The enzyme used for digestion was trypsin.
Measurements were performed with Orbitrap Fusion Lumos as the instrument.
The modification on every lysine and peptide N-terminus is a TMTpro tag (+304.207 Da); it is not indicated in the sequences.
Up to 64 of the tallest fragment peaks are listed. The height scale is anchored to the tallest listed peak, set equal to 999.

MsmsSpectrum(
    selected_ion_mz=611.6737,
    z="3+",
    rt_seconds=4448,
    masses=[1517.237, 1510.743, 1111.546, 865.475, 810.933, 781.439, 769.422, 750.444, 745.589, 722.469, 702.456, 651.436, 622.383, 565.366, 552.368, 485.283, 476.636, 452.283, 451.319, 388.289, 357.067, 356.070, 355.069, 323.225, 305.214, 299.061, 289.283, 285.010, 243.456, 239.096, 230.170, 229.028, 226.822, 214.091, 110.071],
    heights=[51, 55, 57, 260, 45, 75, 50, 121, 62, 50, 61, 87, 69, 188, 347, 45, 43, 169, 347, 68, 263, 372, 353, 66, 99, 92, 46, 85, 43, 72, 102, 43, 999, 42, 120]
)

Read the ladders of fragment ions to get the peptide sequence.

The 3+ precursor ion, m/z 611.6737, has neutral mass 1831.999 Da.

y ions in order from the C-terminus, measured from water plus a proton (19.018):
y1 451.319: +432.301 = K(+304.21)
y2 552.368: +101.049 = T
y3 651.436: +99.068 = V
y4 722.469: +71.033 = A
Gap from the last y ion to MH+: 1110.54 = a stretch of undetermined residues

With a proton (1.007) as the starting point, the b ladder from the N-terminus reads:
b1 452.283: +451.276 = F with the terminal +304.21
b2 565.366: +113.083 = L/I
b3 622.383: +57.017 = G
b4 750.444: +128.061 = Q
b5 865.475: +115.031 = D
b7 1111.546: +246.071 = a gap that fits D + M (order open)

The steps fix FLGQD[246.071 Da]AVTK, where a mass stands for residues that they leave open. I and L are not distinguished.

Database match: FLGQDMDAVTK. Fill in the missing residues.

246.071 = MD (calculated 246.067)
The peptide's calculated mass is 1832.000 Da.

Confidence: confident
Ions assigned:
305.214  tag ion
451.319  y_1
452.283  b_1
552.368  y_2
565.366  b_2
622.383  b_3
651.436  y_3
722.469  y_4
750.444  b_4
865.475  b_5
1111.546  b_7